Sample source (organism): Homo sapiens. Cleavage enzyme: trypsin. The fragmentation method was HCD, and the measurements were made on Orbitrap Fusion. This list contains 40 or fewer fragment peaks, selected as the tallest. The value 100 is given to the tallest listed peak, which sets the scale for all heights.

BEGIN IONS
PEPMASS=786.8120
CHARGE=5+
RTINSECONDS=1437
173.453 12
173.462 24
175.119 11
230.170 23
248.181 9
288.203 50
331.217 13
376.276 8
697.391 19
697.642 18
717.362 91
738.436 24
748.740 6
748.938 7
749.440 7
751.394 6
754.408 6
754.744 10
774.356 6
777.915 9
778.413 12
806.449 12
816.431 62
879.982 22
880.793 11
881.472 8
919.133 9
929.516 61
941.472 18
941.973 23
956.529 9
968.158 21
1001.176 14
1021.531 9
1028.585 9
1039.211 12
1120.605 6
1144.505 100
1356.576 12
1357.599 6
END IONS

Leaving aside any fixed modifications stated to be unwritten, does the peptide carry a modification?
Yes, it carries a TMT 6/10/11-plex tag on the N-terminus, a TMT 6/10/11-plex tag on K13, a TMT 6/10/11-plex tag on K17 and carbamidomethylation on C24.

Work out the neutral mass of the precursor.
3929.024 Da, from (m/z − 1.00728) × 5.

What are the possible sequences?
(tmt)-TPSSDVLVFDYTK(tmt)HPAK(tmt)PDPSGEC(cam)NPDLR
Posterior probability: 99%
Other candidates: -

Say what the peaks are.
175.119 y1
288.203 y2
774.356 y6
1144.505 y10
1356.576 y12
941.472 y15++
880.793 y19+++
919.133 y20+++
968.158 y21+++
1001.176 y22+++
331.217 b1
717.362 b5
816.431 b6
929.516 b7
1028.585 b8
956.529 b13++
738.436 int(PAK(tmt)PD)
230.170 cleaved tag
941.973 y15++ iso1

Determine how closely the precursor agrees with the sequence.
Referenced to the computed m/z of 786.8120, the error is 0.0 ppm.